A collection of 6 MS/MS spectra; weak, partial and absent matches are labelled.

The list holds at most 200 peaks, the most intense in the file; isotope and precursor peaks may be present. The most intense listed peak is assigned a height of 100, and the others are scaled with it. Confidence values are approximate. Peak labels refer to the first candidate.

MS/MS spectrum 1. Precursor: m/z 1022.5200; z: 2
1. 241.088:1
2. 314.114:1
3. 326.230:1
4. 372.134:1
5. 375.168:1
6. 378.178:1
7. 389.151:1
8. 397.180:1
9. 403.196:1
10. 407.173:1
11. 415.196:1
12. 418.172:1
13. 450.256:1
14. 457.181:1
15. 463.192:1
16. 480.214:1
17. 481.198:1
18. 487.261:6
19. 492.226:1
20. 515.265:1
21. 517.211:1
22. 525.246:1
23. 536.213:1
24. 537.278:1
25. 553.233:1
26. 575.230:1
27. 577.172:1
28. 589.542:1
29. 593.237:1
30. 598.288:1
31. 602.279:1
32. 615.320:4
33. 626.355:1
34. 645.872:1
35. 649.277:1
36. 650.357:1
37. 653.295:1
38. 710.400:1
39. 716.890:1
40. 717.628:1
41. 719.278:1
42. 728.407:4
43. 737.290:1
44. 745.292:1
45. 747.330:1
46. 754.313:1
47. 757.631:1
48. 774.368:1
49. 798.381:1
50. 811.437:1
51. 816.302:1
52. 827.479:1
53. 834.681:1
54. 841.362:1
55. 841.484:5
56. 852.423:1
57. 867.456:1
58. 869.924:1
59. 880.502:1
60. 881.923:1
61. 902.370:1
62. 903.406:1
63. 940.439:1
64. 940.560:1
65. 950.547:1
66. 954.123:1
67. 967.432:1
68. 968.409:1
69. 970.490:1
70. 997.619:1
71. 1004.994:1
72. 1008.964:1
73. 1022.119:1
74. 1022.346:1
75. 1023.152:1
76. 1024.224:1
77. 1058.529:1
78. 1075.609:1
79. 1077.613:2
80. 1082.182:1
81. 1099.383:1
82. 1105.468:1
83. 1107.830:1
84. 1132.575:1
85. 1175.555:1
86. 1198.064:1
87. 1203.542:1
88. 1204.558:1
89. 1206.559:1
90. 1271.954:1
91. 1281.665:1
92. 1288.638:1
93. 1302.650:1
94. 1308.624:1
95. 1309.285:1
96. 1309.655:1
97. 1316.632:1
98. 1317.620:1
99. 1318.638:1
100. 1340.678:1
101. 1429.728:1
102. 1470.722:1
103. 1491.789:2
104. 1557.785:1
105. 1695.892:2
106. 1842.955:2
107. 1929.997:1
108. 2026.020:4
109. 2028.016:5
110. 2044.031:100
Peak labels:
mz,ion
389.151,b4-NH3
487.261,y4
525.246,a5
536.213,b5-NH3
553.233,b5
593.237,b6-NH3
598.288,y5-NH3
602.279,b12 2+
615.320,y5
645.872,y11 2+
649.277,b7-H2O
710.400,y6-H2O
728.407,y6
737.290,b8-NH3
754.313,b8
841.484,y7
940.560,y8
967.432,b10
1077.613,y9
1175.555,a12
1203.542,b12
1288.638,a13
1316.632,b13
1429.728,b14
1491.789,y14
1557.785,b15
1695.892,y16
1842.955,y17
1929.997,y18
2044.031,parent
Leading candidate: NSFGFGGSNVHVILQPNTR
ID confidence: almost certain
Matched intensity: 82%; Backbone bonds with an ion: 11 of 18; From protein: Fatty acid synthase (Fasn, P19096)

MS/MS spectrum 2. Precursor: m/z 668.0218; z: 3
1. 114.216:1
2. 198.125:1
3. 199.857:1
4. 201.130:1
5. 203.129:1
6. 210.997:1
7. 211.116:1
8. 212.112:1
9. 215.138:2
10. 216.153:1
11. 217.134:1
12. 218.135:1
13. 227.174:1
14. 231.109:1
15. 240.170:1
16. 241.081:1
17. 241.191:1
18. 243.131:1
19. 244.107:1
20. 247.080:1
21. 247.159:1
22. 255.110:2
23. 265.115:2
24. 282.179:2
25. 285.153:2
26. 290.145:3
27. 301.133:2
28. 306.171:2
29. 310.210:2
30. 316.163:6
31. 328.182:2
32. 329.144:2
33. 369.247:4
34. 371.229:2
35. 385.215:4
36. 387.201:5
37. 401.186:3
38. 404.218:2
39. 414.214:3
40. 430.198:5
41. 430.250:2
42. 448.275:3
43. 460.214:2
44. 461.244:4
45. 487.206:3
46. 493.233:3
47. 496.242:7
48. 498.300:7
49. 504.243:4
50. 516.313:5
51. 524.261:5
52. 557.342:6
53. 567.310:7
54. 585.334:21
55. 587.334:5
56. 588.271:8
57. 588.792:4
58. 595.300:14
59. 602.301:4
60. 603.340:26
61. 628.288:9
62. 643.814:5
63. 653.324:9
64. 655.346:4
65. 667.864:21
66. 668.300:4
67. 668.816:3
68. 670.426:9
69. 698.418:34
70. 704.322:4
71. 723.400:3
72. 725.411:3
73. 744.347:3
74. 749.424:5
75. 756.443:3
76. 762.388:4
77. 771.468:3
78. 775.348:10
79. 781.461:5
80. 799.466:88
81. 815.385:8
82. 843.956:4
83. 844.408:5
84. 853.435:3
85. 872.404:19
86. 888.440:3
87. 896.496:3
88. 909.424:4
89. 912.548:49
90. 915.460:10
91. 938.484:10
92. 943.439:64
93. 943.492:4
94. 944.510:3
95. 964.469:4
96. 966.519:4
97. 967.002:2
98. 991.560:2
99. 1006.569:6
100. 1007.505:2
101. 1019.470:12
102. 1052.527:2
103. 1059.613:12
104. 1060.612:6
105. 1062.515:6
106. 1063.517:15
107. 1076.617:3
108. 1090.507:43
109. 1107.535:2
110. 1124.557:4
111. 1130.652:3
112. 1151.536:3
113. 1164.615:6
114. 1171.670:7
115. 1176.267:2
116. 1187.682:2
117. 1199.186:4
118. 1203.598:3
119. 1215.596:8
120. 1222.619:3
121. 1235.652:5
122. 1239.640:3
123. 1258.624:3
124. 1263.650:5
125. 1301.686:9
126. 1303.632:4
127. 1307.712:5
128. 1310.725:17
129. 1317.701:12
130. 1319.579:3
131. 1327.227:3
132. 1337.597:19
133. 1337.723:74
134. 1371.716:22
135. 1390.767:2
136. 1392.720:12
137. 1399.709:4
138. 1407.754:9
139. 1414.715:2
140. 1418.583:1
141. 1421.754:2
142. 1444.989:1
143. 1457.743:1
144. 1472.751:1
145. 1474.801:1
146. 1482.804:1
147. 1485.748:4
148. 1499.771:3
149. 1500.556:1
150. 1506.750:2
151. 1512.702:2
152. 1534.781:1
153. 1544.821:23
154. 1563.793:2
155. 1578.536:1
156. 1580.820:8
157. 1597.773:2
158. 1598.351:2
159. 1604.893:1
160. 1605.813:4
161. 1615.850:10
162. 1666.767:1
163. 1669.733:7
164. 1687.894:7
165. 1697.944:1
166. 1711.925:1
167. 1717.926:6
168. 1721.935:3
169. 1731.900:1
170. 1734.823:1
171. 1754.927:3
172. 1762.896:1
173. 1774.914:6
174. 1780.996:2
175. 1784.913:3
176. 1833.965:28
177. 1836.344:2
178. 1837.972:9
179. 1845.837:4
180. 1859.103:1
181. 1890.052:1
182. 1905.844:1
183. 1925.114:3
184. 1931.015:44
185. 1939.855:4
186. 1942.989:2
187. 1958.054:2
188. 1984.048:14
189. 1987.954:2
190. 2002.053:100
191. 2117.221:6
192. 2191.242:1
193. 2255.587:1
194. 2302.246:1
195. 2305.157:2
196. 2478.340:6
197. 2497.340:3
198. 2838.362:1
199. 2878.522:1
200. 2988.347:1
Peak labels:
mz,ion
227.174,internal IL
290.145,y2
310.210,internal LT(-18.01)L
316.163,b3
385.215,y3-H2O
387.201,b4
498.300,y4-H2O
516.313,y4
524.261,internal PFAAH
585.334,y5-H2O
595.300,b6
602.301,b12 2+
603.340,y5
643.814,b13 2+
698.418,y6-H2O
781.461,y7-H2O
799.466,y7
815.385,b8
843.956,y16 2+
844.408,a9
872.404,b9
912.548,y8
943.439,b10
1059.613,y9
1060.612,y9 iso1
1062.515,a11
1090.507,b11
1130.652,y10
1187.682,y11
1203.598,b12
1371.716,a14
1399.709,b14
1407.754,y13
1544.821,y14
1615.850,y15
1833.965,y17
1931.015,y18
2002.053,parent
Leading candidate: APFAAHGYGAFLT(-18.01)LSILDR
ID confidence: about even
Other candidates: APFAAHGYGAFLTLS(-18.01)ILDR [less likely]; APFAAHGYGAFLTLSILD(-18.01)R [less likely]

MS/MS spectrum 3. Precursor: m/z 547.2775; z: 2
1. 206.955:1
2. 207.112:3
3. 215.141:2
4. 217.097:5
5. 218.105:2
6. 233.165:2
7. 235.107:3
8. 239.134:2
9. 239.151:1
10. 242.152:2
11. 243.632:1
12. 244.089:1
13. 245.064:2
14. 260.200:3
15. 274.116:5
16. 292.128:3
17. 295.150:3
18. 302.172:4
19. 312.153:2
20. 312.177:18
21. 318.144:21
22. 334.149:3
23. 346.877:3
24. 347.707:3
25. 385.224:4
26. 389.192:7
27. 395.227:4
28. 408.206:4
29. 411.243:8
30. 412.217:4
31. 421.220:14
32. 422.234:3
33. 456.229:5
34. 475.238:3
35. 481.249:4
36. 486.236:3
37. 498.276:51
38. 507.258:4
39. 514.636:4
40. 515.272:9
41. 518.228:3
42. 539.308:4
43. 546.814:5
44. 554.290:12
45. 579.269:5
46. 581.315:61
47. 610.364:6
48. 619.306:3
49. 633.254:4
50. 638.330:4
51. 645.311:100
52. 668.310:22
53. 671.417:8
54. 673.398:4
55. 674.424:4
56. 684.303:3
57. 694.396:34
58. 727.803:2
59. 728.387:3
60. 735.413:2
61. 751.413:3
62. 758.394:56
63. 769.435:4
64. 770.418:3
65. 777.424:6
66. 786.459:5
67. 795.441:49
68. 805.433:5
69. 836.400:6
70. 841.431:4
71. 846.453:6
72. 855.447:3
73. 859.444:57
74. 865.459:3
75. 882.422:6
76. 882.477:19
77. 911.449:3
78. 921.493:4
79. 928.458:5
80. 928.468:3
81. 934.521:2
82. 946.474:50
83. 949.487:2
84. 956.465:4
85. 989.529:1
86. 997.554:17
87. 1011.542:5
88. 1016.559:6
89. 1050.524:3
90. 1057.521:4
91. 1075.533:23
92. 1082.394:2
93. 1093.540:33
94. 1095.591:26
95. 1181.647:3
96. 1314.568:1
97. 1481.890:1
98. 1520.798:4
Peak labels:
mz,ion
207.112,a2
217.097,b2-H2O
235.107,b2
295.150,y2-NH3
302.172,internal STI
312.177,y2
318.144,b3-H2O
411.243,y3
421.220,y7-H2O 2+
481.249,y4-NH3
498.276,y4
515.272,parent-CH4SO 2+
581.315,y5-CH4SO
619.306,b6-CH4SO
645.311,y5
694.396,y6-CH4SO
758.394,y6
795.441,y7-CH4SO
841.431,y7-H2O
859.444,y7
882.477,y8-CH4SO
928.468,y8-H2O
946.474,y8
1093.540,parent
Leading candidate: FSTIM(+15.99)SVHR
ID confidence: almost certain
Matched intensity: 65%; Backbone bonds with an ion: 7 of 8; From protein: ATP synthase peripheral stalk subunit OSCP, mitochondrial (Atp5po, Q9DB20)

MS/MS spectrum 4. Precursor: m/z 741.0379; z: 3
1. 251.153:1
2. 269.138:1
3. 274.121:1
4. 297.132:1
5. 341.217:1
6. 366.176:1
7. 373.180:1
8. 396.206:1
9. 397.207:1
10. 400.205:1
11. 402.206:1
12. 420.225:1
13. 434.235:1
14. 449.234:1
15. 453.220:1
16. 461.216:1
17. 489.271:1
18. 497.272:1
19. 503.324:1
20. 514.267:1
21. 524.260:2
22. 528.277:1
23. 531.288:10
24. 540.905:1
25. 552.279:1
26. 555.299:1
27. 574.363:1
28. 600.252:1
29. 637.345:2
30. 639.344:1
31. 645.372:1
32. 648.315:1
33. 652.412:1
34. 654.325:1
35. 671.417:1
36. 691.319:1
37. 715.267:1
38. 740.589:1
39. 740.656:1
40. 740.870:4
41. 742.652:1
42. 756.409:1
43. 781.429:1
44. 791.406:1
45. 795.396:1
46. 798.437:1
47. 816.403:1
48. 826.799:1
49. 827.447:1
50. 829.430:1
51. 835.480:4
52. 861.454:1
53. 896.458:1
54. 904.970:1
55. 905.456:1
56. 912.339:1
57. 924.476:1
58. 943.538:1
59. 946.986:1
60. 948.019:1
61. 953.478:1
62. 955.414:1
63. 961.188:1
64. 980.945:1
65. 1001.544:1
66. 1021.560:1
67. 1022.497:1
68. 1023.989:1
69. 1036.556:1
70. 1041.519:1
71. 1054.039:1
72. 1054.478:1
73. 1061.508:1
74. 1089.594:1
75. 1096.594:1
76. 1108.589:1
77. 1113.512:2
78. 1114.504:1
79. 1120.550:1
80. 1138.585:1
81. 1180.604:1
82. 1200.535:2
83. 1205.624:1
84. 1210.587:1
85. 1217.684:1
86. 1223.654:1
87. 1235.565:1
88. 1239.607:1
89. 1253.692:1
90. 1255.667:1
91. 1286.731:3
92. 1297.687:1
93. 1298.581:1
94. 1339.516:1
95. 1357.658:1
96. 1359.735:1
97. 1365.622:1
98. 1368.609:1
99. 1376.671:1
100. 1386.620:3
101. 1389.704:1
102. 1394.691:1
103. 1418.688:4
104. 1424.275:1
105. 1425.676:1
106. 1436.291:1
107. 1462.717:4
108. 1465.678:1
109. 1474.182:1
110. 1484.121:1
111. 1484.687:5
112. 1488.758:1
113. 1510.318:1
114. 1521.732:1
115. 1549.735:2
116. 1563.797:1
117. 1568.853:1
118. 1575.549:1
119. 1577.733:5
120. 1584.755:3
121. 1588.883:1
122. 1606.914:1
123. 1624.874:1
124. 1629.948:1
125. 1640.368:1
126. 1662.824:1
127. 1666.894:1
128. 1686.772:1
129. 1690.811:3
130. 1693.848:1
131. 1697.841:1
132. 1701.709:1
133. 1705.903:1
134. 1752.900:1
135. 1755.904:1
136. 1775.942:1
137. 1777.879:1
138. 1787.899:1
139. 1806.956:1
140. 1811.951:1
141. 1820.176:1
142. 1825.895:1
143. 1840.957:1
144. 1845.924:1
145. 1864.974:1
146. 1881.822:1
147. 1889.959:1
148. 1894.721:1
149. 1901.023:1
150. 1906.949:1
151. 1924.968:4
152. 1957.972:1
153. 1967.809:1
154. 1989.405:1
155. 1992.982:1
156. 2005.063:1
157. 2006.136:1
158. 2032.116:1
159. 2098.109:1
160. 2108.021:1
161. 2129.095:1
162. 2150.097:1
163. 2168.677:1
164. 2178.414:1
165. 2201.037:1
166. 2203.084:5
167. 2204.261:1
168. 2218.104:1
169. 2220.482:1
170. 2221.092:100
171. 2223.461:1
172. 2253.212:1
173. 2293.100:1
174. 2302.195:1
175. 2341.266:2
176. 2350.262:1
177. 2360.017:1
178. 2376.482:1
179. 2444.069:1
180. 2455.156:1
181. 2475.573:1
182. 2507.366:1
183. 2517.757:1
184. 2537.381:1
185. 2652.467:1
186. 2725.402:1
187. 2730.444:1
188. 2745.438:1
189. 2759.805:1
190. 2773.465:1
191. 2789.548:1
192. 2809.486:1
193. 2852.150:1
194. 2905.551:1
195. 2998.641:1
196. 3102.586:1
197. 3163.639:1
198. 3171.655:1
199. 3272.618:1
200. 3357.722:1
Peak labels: no assignments
Leading candidate: no confident match

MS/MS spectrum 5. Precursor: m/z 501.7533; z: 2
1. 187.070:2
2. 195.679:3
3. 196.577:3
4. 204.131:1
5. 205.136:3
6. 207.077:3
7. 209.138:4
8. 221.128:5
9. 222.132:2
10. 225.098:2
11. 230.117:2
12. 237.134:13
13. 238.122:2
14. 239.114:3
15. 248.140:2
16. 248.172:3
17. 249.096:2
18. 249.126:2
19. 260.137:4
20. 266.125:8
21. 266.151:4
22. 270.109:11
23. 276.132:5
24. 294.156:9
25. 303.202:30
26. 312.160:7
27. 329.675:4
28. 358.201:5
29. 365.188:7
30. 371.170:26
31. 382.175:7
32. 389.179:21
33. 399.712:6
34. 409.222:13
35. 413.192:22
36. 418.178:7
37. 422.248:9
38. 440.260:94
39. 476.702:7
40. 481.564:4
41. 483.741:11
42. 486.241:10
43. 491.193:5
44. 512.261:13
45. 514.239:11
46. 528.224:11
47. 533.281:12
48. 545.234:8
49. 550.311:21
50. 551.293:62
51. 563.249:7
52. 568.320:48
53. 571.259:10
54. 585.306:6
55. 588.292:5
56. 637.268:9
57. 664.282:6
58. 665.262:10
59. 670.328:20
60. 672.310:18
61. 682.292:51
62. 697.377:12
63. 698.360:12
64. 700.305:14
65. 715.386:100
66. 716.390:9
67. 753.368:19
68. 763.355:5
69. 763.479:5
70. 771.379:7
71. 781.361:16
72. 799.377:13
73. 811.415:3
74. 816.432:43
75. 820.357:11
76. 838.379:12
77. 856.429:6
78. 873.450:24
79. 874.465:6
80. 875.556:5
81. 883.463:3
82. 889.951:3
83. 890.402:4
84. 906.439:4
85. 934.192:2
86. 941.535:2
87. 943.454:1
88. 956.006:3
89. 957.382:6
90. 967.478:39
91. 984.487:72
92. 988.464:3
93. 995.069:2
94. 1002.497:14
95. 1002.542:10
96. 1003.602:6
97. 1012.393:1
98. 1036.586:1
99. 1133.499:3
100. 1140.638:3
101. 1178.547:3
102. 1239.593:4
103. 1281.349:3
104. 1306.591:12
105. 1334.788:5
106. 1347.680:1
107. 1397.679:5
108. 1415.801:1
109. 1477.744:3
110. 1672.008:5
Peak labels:
mz,ion
187.070,b2
204.131,y2
209.138,internal HV-CO
237.134,internal HV
248.140,internal FQ-CO
266.125,internal QH
270.109,b3-H2O
276.132,internal FQ
294.156,internal HVG
303.202,y3
358.201,y6 2+
399.712,y7-H2O 2+
413.192,internal FQH
422.248,y4-H2O
440.260,y4
512.261,internal FQHV
514.239,internal TFQH
545.234,b5-H2O
551.293,y5-NH3
563.249,b5
568.320,y5
672.310,a6
682.292,b6-H2O
698.360,y6-NH3
700.305,b6
715.386,y6
716.390,y6 iso1
771.379,a7
781.361,b7-H2O
799.377,b7
816.432,y7
838.379,b8-H2O
856.429,y8-NH3
873.450,y8
1002.497,parent
Leading candidate: EGTFQHVGK
ID confidence: almost certain
Matched intensity: 56%; Backbone bonds with an ion: 7 of 8; From protein: Elongation factor 1-gamma (Eef1g, Q9D8N0)

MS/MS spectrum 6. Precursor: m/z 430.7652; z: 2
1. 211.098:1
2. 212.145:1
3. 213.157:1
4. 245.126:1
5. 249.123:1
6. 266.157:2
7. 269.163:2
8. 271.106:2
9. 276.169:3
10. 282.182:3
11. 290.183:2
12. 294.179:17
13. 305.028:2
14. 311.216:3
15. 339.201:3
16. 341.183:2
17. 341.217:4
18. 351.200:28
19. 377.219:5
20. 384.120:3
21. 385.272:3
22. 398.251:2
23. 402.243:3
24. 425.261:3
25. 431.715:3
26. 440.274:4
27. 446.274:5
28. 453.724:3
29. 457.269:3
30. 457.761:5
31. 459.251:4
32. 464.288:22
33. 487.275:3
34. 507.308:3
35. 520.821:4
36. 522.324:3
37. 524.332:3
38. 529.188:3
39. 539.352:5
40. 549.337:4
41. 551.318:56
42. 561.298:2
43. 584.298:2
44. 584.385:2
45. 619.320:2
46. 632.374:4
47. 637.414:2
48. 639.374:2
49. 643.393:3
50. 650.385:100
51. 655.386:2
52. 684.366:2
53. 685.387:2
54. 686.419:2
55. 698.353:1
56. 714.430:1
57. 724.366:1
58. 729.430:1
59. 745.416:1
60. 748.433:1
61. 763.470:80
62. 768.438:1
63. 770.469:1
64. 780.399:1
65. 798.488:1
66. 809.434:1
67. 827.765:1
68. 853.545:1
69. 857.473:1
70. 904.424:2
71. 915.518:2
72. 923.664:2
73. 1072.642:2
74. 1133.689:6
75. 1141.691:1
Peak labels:
mz,ion
276.169,y2-H2O
294.179,y2
351.200,y3
446.274,y4-H2O
464.288,y4
549.337,b6-H2O
551.318,y5
632.374,y6-H2O
650.385,y6
686.419,a7
714.430,b7
763.470,y7
Leading candidate: PLVSLGFK
ID confidence: almost certain
Matched intensity: 70%; Backbone bonds with an ion: 7 of 7; From protein: NADH dehydrogenase [ubiquinone] 1 alpha subcomplex subunit 9, mitochondrial (Ndufa9, Q9DC69)

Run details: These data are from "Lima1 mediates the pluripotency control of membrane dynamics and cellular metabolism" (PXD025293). Organism of origin: Mus musculus. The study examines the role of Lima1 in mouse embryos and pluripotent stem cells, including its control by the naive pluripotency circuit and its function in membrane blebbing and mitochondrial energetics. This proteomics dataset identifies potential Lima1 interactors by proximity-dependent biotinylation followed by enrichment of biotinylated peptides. The peptides come from proteins digested with trypsin. The data come from timsTOF Pro. Peaks come from MaxQuant's processed lists, in which most multiply charged fragments are given as 1+.